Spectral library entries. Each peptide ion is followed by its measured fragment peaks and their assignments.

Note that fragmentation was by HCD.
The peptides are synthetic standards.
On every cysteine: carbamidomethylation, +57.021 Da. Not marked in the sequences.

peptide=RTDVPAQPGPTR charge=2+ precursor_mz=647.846
'112.086': 10 [Imm-R-NH3]
'129.101': 11
'155.081': 6 [internal PG]
'157.108': 8 [y1-H2O]
'175.119': 35 [y1]
'297.156': 6 [internal PAQ]
'301.197': 10
'314.135': 6
'335.170': 6
'356.151': 22
'356.202': 12
'373.182': 100 [b3]
'413.210': 6 [y4-NH3]
'455.225': 8 [b4-NH3]
'467.259': 9
'472.251': 22 [b4]
'475.229': 7
'493.243': 6
'510.271': 23 [b10++]
'527.293': 27 [y5]
'617.319': 7
'625.834': 21
'630.331': 9
'630.822': 8
'638.843': 17 [p-H2O++]
'639.334': 79 [p-NH3++]
'723.373': 6
'740.405': 19 [a7]
'751.375': 10 [b7-NH3]
'768.399': 42 [b7]
'806.423': 6
'823.440': 53 [y8]
'905.468': 7
'922.508': 73 [y9]
'1037.536': 13 [y10]
'1092.578': 7 [a11]
'1120.566': 7 [b11]
'1138.575': 15 [y11]
'1148.573': 6
'1235.631': 7
Reliability: 0.99

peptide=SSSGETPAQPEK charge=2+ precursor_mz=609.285
'129.066': 5
'129.102': 4 [y1-H2O]
'145.060': 5 [internal SG]
'147.077': 14 [a2]
'147.113': 9 [y1]
'157.060': 6 [b2-H2O]
'175.071': 13 [b2]
'187.071': 4 [internal GE]
'227.102': 7 [internal PE]
'244.093': 13 [b3-H2O]
'256.092': 9 [internal SGE-H2O]
'274.103': 11 [internal SGE]
'276.155': 6 [y2]
'288.120': 4 [internal GET]
'297.155': 21 [internal PAQ]
'301.114': 6 [b4-H2O]
'335.183': 7 [y6++]
'355.197': 5 [y3-H2O]
'357.141': 4
'373.208': 100 [y3]
'375.149': 10 [internal SGET]
'385.705': 5 [y7++]
'398.202': 8 [internal TPAQ]
'412.145': 4
'483.258': 5 [y4-H2O]
'484.242': 6 [y4-NH3]
'513.250': 8 [y10-H2O++]
'531.206': 6 [b6-H2O]
'549.215': 7 [b6]
'572.302': 6 [y5]
'651.345': 4 [y6-H2O]
'653.285': 4
'669.355': 77 [y6]
'770.405': 34 [y7]
'827.346': 8 [b9-H2O]
'845.357': 4 [b9]
'899.449': 7 [y8]
'956.467': 18 [y9]
'1043.503': 16 [y10]
'1044.487': 5
Reliability: 0.99

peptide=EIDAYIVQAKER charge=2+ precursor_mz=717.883
'129.102': 52
'136.076': 17 [Imm-Y]
'147.113': 17
'159.092': 13
'175.119': 17 [y1]
'197.128': 20
'200.138': 12 [internal AK]
'215.139': 70 [a2]
'216.134': 23
'225.123': 22 [b2-H2O]
'228.134': 37 [internal VQ]
'234.144': 32
'243.134': 28 [b2]
'269.185': 39
'321.177': 54
'340.150': 42 [b3-H2O]
'342.179': 30
'350.135': 13 [internal DAY]
'358.160': 25 [b3]
'398.228': 38
'411.186': 28 [b4-H2O]
'429.198': 25 [b4]
'450.219': 31
'455.256': 17
'503.295': 21 [y4]
'563.302': 40
'592.261': 13 [b5]
'596.818': 19 [y10++]
'631.352': 42 [y5]
'700.383': 24
'708.878': 18 [p-H2O++]
'730.420': 96 [y6]
'761.330': 52
'843.505': 100 [y7]
'874.414': 49
'987.518': 17
'1006.569': 70 [y8]
'1077.597': 21 [y9]
'1101.538': 19
'1192.631': 57 [y10]
Reliability: 0.99

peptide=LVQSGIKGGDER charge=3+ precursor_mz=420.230
'129.102': 18
'175.119': 10 [y1]
'185.165': 88 [a2]
'198.087': 3 [internal QS-H2O]
'213.160': 21 [b2]
'216.097': 4 [internal QS]
'228.134': 6 [internal VQ]
'273.119': 4 [internal QSG]
'304.161': 91 [y2]
'331.166': 10 [y6++]
'341.181': 7
'343.508': 8
'358.167': 4
'358.216': 2
'368.192': 3
'386.202': 4 [internal QSGI]
'399.206': 3
'416.219': 10 [y8++]
'459.735': 34 [y9++]
'476.211': 4 [y4]
'497.243': 2
'505.755': 4
'506.248': 7
'514.760': 61 [y10-H2O++]
'515.254': 100 [y10-NH3++]
'523.764': 80 [y10++]
'528.279': 2
'533.231': 40 [y5]
'555.780': 5
'564.293': 4 [y11-H2O++]
'573.299': 63 [y11++]
'615.308': 6
'661.326': 24 [y6]
'725.355': 8
'726.344': 19
'743.368': 13
'774.407': 3 [y7]
'831.433': 9 [y8]
'842.437': 9
'918.465': 10 [y9]
Reliability: 0.99